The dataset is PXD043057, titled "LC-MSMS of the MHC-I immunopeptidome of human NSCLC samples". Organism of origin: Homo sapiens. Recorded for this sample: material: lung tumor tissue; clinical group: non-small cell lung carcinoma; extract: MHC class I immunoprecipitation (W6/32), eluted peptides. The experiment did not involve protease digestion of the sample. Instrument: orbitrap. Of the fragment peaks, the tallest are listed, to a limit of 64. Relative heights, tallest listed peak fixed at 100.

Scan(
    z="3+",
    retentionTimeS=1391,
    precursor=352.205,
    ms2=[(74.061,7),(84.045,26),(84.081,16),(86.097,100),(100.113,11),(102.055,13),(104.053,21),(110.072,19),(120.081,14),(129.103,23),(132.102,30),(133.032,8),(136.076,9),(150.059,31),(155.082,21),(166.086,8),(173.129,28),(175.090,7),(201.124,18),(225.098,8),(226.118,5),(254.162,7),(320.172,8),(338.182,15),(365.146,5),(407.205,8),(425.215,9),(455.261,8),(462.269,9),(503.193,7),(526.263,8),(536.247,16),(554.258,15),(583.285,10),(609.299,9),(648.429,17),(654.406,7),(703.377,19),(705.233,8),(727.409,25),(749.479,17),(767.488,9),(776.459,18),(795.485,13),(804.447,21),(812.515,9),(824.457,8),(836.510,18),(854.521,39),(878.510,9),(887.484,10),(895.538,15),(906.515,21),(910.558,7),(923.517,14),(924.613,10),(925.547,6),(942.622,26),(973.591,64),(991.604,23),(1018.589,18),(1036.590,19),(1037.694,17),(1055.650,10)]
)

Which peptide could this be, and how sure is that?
{"EASLKRHTL": "secure, 99%"}

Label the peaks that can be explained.
imm T: 74.06
imm E-H2O: 84.05
imm K-NH3: 84.08
imm L/I: 86.10
a1: 102.06
imm H: 110.07
y1: 132.10
y5: 654.41
y6-H2O: 749.48
y6: 767.49
b7-H2O: 804.45
y7-H2O: 836.51
y7: 854.52

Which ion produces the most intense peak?
m/z 86.097 is assigned as imm L/I, that is, the immonium ion of leucine or isoleucine.

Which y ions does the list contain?
y1, y5, y6 and y7.

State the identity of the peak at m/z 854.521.
m/z 854.521: y7, the last 7 residues (SLKRHTL), charge 1+.